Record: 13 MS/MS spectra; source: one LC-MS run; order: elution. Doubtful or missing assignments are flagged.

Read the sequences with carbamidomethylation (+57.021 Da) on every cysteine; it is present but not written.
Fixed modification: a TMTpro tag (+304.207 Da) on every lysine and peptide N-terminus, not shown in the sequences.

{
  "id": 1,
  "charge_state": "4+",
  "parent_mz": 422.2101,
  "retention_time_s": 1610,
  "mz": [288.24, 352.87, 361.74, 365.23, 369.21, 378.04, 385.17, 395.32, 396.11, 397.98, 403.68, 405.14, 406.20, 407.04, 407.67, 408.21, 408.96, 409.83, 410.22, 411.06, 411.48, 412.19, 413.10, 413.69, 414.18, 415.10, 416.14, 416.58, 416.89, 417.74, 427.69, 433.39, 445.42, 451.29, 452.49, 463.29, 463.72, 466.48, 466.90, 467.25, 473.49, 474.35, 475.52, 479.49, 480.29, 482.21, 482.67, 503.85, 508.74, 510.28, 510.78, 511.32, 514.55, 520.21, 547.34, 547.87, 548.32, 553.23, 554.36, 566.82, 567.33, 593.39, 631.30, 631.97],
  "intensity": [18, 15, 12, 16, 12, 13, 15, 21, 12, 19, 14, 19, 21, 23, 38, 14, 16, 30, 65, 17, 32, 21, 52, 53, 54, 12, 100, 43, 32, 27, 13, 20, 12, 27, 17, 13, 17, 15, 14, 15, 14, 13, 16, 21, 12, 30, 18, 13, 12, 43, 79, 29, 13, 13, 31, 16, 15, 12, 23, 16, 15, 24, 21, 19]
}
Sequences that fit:
- QCHECIEHIR 0.95
Chemical formula: C63[13C]7H113N21[15N]2O21S2
Cleavages seen: 7 of 9
Marked peaks: 414.18 (y6 2+) | 510.28 (b5 2+) | 547.34 (y8 2+) | 593.39 (b2) | 554.36 (y4) | 631.30 (b7 2+) | 433.39 (b1) | 288.24 (y2) | 566.82 (b6 2+)

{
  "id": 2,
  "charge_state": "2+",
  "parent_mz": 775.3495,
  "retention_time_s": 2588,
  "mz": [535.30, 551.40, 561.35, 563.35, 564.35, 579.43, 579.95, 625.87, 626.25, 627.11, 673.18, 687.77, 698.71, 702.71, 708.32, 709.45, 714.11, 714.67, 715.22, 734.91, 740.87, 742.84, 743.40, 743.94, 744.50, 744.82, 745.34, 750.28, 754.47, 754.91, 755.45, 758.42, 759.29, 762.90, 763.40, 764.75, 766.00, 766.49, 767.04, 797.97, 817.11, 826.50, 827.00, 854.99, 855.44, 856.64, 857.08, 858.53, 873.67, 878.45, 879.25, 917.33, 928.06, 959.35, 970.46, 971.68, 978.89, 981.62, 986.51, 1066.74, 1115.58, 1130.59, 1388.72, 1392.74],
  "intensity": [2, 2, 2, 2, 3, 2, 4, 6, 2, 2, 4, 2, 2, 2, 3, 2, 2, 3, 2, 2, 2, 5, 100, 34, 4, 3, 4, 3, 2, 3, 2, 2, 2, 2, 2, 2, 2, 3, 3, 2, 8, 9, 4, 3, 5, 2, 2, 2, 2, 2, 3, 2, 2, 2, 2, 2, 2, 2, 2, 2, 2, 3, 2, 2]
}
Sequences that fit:
- DYCNEEIM[+15.9949]R 0.85
- other 0.15
Chemical formula: C57[13C]7H101N15[15N]2O23S2
Cleavages seen: 4 of 8
Marked peaks: 743.40 (b3) | 1130.59 (y8) | 564.35 (y4) | 986.51 (b5) | 1115.58 (b6)

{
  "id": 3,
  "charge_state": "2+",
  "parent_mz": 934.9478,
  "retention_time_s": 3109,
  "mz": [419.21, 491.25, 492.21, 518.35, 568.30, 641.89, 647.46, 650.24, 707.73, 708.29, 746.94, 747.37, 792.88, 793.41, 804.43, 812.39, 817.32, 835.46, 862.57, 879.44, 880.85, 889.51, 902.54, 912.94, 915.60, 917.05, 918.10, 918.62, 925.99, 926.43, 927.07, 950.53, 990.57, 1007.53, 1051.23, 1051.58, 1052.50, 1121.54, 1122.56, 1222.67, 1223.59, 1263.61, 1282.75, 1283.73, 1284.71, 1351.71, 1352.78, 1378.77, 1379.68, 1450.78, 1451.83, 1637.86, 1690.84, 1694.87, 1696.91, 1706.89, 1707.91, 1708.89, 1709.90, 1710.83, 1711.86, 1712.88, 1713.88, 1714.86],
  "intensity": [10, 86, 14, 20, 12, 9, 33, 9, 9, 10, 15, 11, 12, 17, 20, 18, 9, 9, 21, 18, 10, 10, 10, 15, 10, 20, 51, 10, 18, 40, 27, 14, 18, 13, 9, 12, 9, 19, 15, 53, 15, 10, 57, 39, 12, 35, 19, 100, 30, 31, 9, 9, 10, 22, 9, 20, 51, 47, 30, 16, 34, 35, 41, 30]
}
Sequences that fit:
- NVETNQCLDNMAR 0.99
Chemical formula: C68[13C]7H126N22[15N]2O27S2
Cleavages seen: 9 of 12
Marked peaks: 1378.77 (b9) | 491.25 (y4) | 1222.67 (y10) | 926.43 (precursor-H2O 2+) | 1351.71 (y11) | 647.46 (b3) | 1450.78 (y12) | 1379.68 (b9 13C) | 1694.87 (b12) | 862.57 (b5) | 518.35 (b2) | 1352.78 (y11 13C) | 1121.54 (y9) | 879.44 (y7) | 990.57 (b6) | 1223.59 (y10 13C) | 1122.56 (y9 13C) | 492.21 (y4 13C) | 1007.53 (y8) | 1263.61 (b8) | 419.21 (b1) | 1451.83 (y12 13C)

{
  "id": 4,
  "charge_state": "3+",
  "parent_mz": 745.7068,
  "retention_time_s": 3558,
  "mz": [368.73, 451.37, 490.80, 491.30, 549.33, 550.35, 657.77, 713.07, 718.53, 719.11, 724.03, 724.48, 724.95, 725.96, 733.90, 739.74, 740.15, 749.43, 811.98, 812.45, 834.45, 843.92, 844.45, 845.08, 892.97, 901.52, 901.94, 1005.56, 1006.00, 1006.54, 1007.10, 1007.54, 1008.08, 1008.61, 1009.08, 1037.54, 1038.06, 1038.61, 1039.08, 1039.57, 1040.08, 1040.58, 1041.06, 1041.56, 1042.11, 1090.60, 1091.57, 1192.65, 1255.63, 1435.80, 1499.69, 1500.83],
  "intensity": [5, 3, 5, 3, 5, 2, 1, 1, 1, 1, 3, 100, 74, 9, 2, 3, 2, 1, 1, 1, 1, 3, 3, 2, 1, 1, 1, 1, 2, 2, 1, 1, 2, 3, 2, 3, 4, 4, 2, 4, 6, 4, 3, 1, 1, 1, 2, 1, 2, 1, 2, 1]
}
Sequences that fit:
- EDTVFM[+15.9949]PDEDERK 0.90
Chemical formula: C83[13C]14H153N19[15N]4O34S
Cleavages seen: 3 of 12
From protein: Protein-glutamine gamma-glutamyltransferase 4 (TGM4, A0A5F8AHV0)
Residues: 144-156
Marked peaks: 368.73 (y3 2+) | 549.33 (b2) | 843.92 (y11 2+) | 739.74 (precursor-H2O 3+) | 451.37 (y1) | 550.35 (b2 13C)

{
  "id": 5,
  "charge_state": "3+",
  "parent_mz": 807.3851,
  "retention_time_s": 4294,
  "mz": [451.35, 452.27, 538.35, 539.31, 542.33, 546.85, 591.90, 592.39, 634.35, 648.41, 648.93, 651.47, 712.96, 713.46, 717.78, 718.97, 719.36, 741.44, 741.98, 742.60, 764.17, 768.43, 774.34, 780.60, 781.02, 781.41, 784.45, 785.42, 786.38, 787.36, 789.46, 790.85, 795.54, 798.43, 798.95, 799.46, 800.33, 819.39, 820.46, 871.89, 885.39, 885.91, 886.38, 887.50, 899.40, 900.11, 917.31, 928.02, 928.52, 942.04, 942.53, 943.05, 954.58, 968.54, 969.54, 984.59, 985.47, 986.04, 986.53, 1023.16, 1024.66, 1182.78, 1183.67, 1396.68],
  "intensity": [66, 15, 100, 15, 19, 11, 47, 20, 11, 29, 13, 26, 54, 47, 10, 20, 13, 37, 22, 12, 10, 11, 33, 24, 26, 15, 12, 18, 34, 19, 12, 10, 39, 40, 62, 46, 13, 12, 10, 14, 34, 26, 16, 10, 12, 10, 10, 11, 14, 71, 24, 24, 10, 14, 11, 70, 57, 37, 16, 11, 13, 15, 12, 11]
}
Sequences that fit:
- EGCFGEPDAEDEELSK 0.90
Chemical formula: C90[13C]14H160N20[15N]4O39S
Cleavages seen: 7 of 15
From protein: Chromosome 20 C16orf89 homolog (C20H16orf89, A0A5F7Z7T4)
Residues: 346-361
Marked peaks: 538.35 (y2) | 942.04 (b14 2+) | 984.59 (b6) | 451.35 (y1) | 798.43 (b4) | 885.39 (b13 2+ or y13 2+) | 651.47 (y3) | 780.60 (y4) | 718.97 (y10 2+) | 452.27 (y1 13C) | 539.31 (y2 13C) | 1024.66 (y6) | 1396.68 (b10)

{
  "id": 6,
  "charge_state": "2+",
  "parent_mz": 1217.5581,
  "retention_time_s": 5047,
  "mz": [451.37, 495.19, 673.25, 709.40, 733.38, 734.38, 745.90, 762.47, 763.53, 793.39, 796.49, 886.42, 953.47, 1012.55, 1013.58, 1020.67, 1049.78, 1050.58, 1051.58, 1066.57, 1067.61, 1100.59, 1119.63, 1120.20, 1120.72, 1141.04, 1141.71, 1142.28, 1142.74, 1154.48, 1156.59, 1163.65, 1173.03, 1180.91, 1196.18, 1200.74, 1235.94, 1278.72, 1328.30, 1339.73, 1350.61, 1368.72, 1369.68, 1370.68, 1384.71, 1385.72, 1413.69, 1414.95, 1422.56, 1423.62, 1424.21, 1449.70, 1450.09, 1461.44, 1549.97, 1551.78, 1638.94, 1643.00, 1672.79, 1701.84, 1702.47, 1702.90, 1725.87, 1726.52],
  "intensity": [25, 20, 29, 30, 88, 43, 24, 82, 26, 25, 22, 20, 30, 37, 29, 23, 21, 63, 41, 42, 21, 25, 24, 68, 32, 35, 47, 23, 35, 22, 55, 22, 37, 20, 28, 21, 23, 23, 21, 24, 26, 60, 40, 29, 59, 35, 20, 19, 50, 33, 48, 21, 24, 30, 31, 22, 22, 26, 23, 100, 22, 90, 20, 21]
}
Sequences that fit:
- VSFASTDEQDAMDGELVCR 0.90
Chemical formula: C94[13C]7H161N25[15N]2O38S2
Cleavages seen: 6 of 18
Marked peaks: 1701.84 (b13) | 733.38 (y6) | 1050.58 (y9) | 1384.71 (b10) | 1422.56 (y12) | 1141.71 (b8) | 734.38 (y6 13C) | 1051.58 (y9 13C) | 1012.55 (b7) | 1385.72 (b10 13C) | 1423.62 (y12 13C) | 709.40 (b4) | 1013.58 (b7 13C) | 796.49 (b5) | 1725.87 (y15)

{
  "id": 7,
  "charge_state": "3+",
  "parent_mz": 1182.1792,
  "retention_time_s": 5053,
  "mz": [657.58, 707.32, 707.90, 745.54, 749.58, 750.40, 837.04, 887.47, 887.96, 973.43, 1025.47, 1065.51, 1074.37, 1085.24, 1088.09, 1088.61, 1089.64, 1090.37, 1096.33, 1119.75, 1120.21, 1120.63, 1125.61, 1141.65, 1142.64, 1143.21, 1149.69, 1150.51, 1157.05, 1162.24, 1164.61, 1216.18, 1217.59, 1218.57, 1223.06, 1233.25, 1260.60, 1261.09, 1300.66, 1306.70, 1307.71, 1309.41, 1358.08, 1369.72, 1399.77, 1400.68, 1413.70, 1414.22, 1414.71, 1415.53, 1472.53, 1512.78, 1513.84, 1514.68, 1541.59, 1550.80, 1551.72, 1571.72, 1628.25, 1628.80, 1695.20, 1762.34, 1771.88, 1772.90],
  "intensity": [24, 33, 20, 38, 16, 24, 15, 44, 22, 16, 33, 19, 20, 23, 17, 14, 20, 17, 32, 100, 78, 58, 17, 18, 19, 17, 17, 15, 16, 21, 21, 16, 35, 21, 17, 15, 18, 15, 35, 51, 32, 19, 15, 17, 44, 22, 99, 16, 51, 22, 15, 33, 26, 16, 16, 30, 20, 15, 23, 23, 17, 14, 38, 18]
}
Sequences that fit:
- EGCVCDAGFVLSGDTCVPVGQCGCLHDDR 0.90
Chemical formula: C137[13C]7H227N41[15N]2O51S5
Cleavages seen: 10 of 28
From protein: VWFD domain-containing protein (F7GIC0)
Marked peaks: 1413.70 (y12) | 887.47 (y15 2+) | 1399.77 (b10) | 1771.88 (b14) | 1300.66 (b9) | 1217.59 (y10) | 1512.78 (y13 or b11) | 707.32 (y12 2+) | 1025.47 (b6) | 750.40 (b4) | 1628.25 (b27 2+) | 1400.68 (b10 13C) | 1164.61 (b19 2+) | 1218.57 (y10 13C) | 1260.60 (y23 2+) | 1772.90 (b14 13C) | 1125.61 (a8) | 1216.18 (y22-H2O 2+) | 973.43 (y17 2+) | 837.04 (y14 2+)

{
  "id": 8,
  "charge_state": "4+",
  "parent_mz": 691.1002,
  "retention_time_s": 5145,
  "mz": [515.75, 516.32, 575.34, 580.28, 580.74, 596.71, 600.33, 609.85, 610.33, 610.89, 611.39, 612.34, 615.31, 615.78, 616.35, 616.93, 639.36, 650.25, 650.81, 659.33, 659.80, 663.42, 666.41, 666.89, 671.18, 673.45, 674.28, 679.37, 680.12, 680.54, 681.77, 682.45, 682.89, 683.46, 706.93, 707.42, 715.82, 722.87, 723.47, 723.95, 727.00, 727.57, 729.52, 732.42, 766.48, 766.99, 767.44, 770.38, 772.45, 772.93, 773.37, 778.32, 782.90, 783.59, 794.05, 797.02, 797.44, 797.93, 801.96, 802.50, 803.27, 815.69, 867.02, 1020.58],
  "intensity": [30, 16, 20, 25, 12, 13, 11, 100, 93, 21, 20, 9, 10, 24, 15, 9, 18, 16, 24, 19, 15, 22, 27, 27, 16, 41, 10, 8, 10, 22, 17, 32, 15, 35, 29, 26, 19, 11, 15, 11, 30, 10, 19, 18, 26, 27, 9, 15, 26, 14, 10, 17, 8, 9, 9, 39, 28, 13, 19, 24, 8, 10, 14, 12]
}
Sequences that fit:
- DHGDWDEASLLPPLPPREDAAR 0.90
Chemical formula: C115[13C]7H186N32[15N]2O39
Cleavages seen: 6 of 21
From protein: Protein CREG1 (CREG1, H9EWY6)
Residues: 36-57
Marked peaks: 609.85 (y11 2+) | 515.75 (b6 2+) | 666.41 (y12 2+) | 766.48 (y14 2+) | 772.45 (b11 2+) | 801.96 (y15 2+) | 722.87 (y13 2+)

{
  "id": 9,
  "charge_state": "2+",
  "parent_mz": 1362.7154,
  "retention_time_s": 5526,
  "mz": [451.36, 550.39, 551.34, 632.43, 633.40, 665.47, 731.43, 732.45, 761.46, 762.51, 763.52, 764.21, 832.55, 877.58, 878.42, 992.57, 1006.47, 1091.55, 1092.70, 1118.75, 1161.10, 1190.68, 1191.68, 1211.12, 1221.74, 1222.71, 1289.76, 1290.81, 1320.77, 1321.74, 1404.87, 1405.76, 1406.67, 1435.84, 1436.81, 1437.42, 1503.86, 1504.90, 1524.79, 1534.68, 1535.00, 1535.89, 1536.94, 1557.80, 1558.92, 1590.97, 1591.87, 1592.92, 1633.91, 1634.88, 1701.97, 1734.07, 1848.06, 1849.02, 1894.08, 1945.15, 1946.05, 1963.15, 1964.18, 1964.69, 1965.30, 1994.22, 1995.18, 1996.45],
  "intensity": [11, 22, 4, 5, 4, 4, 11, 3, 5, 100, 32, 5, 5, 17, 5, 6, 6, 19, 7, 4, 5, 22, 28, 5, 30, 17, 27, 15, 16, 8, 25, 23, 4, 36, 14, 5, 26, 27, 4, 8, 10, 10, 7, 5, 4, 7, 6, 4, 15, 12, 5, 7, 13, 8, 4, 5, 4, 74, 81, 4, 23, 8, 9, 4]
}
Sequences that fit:
- TPEVTCVVVDVSQEDPDVK 0.99
Chemical formula: C105[13C]14H196N24[15N]4O41S
Cleavages seen: 16 of 18
Marked peaks: 762.51 (y4) | 1964.18 (b15 13C) | 1963.15 (b15) | 1435.84 (y10) | 763.52 (y4 13C) | 1221.74 (y8) | 1504.90 (b11 13C) | 1289.76 (b9) | 1503.86 (b11) | 1404.87 (b10) | 1405.76 (b10 13C) | 1190.68 (b8) | 550.39 (y2) | 1091.55 (b7) | 877.58 (y5) | 1222.71 (y8 13C) | 1320.77 (y9) | 1633.91 (y12) | 1290.81 (b9 13C) | 1436.81 (y10 13C) | 1848.06 (b14) | 1634.88 (y12 13C) | 451.36 (y1) | 731.43 (b4) | 1535.89 (y11 13C) | 1535.00 (y11) | 1995.18 (y15 13C) | 1994.22 (y15) | 1321.74 (y9 13C) | 1849.02 (b14 13C) | 1590.97 (b12) | 1092.70 (b7 13C) | 1006.47 (y6) | 992.57 (b6) | 1591.87 (b12 13C) | 832.55 (b5) | 1701.97 (b13-NH3) | 878.42 (y5 13C) | 1945.15 (b15-H2O) | 632.43 (b3) | 551.34 (y2 13C) | 665.47 (y3) | 732.45 (b4 13C)

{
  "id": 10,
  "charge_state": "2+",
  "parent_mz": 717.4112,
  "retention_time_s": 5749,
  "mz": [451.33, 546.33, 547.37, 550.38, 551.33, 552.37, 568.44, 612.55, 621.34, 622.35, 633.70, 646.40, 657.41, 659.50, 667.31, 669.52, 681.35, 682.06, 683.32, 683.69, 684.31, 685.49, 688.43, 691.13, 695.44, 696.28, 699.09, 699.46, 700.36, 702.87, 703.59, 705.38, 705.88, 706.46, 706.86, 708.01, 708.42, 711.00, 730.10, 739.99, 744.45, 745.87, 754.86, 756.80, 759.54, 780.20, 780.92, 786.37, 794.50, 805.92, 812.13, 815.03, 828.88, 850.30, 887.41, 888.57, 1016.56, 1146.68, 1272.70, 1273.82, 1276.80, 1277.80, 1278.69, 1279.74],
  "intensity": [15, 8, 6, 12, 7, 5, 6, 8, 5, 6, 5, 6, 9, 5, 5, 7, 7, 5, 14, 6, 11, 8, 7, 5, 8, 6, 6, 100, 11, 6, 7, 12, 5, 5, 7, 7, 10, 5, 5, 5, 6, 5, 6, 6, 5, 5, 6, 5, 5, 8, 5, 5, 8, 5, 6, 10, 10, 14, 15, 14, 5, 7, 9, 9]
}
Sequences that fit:
- IEVLEEELR 0.80
- other 0.20
Marked peaks: 1146.68 (b7) | 888.57 (b5) | 1016.56 (y8) | 708.42 (precursor-H2O 2+) | 657.41 (y5-H2O) | 546.33 (y4) | 646.40 (b3) | 887.41 (y7) | 759.54 (b4)

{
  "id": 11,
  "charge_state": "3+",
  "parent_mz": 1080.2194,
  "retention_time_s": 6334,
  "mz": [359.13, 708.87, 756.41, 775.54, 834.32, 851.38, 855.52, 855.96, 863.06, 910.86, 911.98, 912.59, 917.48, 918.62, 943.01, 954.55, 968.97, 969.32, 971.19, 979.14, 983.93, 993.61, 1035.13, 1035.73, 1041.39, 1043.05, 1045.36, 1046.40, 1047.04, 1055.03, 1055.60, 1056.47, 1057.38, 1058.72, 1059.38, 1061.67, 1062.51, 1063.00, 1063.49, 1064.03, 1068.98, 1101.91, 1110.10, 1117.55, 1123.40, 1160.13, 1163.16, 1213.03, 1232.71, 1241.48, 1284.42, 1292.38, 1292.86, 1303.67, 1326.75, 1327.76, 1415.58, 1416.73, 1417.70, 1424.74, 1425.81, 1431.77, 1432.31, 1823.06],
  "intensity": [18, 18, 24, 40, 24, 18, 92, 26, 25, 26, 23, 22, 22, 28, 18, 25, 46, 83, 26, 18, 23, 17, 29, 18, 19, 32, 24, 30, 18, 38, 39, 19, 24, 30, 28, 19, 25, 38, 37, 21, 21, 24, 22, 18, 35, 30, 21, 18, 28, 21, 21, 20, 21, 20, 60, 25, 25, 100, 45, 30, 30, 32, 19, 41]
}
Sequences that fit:
- LEDLPPEDLPSQALPVEGLSEQSMPSR 0.60
- other 0.40
Marked peaks: 1416.73 (y13) | 855.52 (b13 2+) | 1326.75 (b9) | 1417.70 (y13 13C) | 1823.06 (b14) | 775.54 (b4) | 1431.77 (b24-H2O 2+) | 1232.71 (y23 2+) | 1327.76 (b9 13C) | 834.32 (y7) | 708.87 (y13 2+) | 359.13 (y3)

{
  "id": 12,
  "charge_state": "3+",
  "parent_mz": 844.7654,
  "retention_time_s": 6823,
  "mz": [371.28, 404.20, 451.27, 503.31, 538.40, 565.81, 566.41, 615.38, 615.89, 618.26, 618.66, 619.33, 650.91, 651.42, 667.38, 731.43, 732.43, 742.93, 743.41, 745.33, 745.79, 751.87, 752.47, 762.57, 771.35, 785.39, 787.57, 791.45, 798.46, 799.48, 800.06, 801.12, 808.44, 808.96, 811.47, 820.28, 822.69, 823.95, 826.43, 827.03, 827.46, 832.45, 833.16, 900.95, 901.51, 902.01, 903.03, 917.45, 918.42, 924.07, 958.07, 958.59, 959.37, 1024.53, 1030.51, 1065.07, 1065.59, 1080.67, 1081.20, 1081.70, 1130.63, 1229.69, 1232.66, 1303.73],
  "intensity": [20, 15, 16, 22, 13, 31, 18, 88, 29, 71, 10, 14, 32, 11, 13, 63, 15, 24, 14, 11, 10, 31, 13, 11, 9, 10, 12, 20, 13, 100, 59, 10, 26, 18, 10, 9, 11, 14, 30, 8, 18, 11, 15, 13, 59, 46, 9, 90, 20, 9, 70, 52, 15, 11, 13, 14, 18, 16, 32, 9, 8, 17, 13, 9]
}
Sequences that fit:
- GVSQDPELVADSIWIDVNDR 0.99
Chemical formula: C104[13C]7H175N27[15N]2O38
Cleavages seen: 10 of 19
From protein: Complement C3 (LOC714514, A0A5F7ZKP5)
Residues: 628-647
Marked peaks: 799.48 (b13-H2O 2+) | 917.45 (y7) | 615.38 (b9 2+) | 618.26 (y5) | 958.07 (b15 2+) | 731.43 (y6) | 901.51 (b14 2+) | 650.91 (b10 2+) | 565.81 (b8 2+) | 751.87 (b12 2+) | 808.44 (b13 2+) | 742.93 (b12-H2O 2+) | 503.31 (y4) | 791.45 (b5) | 918.42 (y7 13C) | 1229.69 (b9) | 732.43 (y6 13C) | 404.20 (y3) | 1065.07 (b17 2+) | 1232.66 (y10) | 1030.51 (y8) | 1303.73 (y11) | 1130.63 (b8)

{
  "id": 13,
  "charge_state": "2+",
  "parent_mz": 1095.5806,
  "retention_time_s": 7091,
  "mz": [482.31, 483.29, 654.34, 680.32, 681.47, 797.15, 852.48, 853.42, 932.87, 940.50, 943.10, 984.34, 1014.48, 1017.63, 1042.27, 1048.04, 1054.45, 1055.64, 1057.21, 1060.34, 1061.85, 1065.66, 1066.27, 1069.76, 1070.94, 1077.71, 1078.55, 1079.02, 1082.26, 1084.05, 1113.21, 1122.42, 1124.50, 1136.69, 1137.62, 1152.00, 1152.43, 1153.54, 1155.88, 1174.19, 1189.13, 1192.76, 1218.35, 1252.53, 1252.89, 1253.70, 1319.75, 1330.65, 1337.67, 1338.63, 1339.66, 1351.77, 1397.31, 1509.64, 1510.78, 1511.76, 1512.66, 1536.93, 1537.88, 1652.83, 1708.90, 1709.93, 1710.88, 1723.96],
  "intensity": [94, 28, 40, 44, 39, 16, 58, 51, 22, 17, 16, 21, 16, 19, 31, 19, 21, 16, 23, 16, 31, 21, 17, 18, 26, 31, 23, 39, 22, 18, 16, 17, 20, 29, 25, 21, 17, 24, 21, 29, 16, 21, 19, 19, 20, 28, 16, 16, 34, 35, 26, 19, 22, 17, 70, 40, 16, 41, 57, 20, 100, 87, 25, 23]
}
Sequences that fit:
- YADGEVDVVVLEDPLPR 0.90
Chemical formula: C92[13C]7H157N21[15N]2O32
Cleavages seen: 6 of 16
Marked peaks: 1708.90 (b13) | 482.31 (y4) | 1709.93 (b13 13C) | 1536.93 (y14) | 654.34 (b3) | 1136.69 (y10) | 483.29 (y4 13C) | 1137.62 (y10 13C) | 1153.54 (b8) | 1054.45 (b7) | 1252.53 (b9) | 1351.77 (b10) | 1055.64 (b7 13C)

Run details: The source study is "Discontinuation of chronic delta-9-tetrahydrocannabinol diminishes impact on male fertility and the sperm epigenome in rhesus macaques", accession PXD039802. The sample was sourced from Macaca mulatta. Sample conditions: run type: fraction series; material: seminal fluid; mixed conditions: pre-THC, moderate THC, heavy THC and post-discontinuation samples plus pooled reference. Digestion: trypsin. The instrument in this experiment was Orbitrap Fusion. Low-resolution MS/MS; allow 0.5 m/z on fragment masses.